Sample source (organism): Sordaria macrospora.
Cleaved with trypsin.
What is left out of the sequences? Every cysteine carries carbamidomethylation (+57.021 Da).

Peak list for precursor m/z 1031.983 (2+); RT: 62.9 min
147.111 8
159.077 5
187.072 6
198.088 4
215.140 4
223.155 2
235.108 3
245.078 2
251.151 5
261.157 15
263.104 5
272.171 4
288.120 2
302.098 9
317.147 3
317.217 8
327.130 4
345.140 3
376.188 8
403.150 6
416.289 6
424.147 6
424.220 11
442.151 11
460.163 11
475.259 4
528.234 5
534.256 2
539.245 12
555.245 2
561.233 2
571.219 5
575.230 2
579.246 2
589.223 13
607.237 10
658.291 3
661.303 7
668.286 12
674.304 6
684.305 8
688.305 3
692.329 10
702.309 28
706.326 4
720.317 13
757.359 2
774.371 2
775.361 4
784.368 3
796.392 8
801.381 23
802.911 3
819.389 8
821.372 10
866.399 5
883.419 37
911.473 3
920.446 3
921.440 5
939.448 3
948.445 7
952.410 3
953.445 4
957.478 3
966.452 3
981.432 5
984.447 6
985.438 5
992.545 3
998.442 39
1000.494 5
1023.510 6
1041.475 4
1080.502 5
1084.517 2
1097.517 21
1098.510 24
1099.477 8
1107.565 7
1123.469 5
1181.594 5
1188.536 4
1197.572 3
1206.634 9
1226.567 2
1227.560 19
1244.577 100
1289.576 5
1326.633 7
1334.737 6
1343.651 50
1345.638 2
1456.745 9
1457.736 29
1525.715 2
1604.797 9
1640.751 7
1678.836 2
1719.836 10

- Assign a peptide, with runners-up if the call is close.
  GTGEDFLVFVDSKEDYNK
Probability: 99%

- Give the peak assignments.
    147.111 y1
  261.157 y2
  424.220 y3
  539.245 y4
  668.286 y5
  796.392 y6
  883.419 y7
  998.442 y8
  1097.517 y9
  1244.577 y10
  1343.651 y11
  1456.745 y12
  159.077 b2
  345.140 b4
  460.163 b5
  607.237 b6
  720.317 b7
  819.389 b8
  966.452 b9
  866.399 y7-NH3
  981.432 y8-NH3
  1080.502 y9-NH3
  1226.567 y10-H2O
  1227.560 y10-NH3
  1326.633 y11-NH3
  198.088 b3-H2O
  327.130 b4-H2O
  442.151 b5-H2O
  589.223 b6-H2O
  702.309 b7-H2O
  801.381 b8-H2O
  948.445 b9-H2O
  317.147 a4
  692.329 a7
  187.072 int. GE
  235.108 int. DF-CO
  245.078 int. ED
  263.104 int. DF
  288.120 int. TGE
  302.098 int. GED
  376.188 int. DFL
  403.150 int. TGED
  475.259 int. DFLV
Likely interfering peptide: LEDDGSLKVDENFSVVGLK/2 at m/z 1032.53, with y3 317.217, y4 416.289, y9 992.545, y10 1107.565, y11 1206.634, y12 1334.737